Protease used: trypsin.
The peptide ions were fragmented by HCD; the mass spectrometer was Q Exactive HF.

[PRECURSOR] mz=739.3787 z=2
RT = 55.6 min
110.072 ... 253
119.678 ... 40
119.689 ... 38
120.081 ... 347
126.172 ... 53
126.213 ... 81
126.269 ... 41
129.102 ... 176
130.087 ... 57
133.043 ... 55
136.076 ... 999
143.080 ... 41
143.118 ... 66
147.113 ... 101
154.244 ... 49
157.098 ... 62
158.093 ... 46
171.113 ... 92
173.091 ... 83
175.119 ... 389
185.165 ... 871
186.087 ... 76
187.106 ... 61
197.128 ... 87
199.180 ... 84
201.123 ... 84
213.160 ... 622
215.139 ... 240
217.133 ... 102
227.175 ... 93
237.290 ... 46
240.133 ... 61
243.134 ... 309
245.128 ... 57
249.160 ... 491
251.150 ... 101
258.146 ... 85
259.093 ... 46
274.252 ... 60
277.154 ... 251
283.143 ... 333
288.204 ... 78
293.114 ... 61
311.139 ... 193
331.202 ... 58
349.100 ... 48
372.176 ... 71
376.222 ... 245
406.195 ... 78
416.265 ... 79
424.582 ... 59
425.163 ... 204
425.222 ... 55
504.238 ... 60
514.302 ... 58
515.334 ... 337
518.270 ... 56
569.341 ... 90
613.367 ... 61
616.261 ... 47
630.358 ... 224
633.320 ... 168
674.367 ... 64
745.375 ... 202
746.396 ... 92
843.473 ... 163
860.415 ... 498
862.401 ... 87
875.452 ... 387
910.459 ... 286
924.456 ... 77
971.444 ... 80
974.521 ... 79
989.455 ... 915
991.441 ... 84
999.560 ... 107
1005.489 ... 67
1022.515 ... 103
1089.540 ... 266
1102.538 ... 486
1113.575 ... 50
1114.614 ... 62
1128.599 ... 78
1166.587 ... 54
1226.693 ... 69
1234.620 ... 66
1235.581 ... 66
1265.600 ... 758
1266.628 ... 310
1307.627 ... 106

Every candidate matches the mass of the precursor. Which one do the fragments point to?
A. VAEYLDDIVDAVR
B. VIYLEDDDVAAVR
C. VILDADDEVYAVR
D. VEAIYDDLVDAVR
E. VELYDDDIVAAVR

Answer: B
Matched fragment ions of the b and y series: 3 for A, 10 for B, 3 for C, 1 for D and 3 for E.

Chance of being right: 99%
Ions assigned:
136.076 immonium Y
989.455 y9
185.165 a2
1265.600 y11
213.160 b2
860.415 y8
249.160 int(IY-28)
1102.538 y10
175.119 y1
515.334 y5
243.134 int(LE)
277.154 int(IY)
376.222 b3
215.139 int(LE-28)
630.358 y6
171.113 int(VA)
971.444 y9-18
416.265 y4
406.195 int(YLE)
143.118 int(VA-28)
158.093 y1-17
143.080 int(AA)